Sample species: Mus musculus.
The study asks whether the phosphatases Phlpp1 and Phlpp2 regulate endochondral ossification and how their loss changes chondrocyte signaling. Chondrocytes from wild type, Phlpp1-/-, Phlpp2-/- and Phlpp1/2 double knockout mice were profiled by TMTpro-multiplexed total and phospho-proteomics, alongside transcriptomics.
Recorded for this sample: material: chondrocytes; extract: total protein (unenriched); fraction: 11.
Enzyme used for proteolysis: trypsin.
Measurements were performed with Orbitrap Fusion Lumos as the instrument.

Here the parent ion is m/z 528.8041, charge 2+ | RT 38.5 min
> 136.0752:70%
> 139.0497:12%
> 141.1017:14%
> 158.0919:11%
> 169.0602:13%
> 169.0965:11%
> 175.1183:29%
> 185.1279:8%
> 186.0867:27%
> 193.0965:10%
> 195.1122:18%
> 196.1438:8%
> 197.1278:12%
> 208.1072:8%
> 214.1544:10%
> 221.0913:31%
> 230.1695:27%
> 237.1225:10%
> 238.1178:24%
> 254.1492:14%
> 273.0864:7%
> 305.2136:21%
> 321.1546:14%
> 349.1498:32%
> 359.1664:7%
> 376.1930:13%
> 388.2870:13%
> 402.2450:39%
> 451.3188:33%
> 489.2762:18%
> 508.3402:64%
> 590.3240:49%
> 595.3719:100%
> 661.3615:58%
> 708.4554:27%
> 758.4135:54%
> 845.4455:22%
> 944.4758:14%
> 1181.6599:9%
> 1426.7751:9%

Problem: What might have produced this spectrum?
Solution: YGQLSGK[+304.2071]
Probability correct: 98%

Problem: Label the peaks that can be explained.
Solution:
ion	m/z
imm Y	136.0752
a2	193.0965
b2	221.0913
cleaved tag	305.2136
a3	321.1546
b3	349.1498
y1	451.3188
y2	508.3402
y3	595.3719
y4	708.4554

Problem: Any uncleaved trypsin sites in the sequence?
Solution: No, none.

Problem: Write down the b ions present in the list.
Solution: b2 and b3.

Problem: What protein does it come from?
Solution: Programmed cell death protein 5 (Pdcd5, P56812), residues 80 to 86.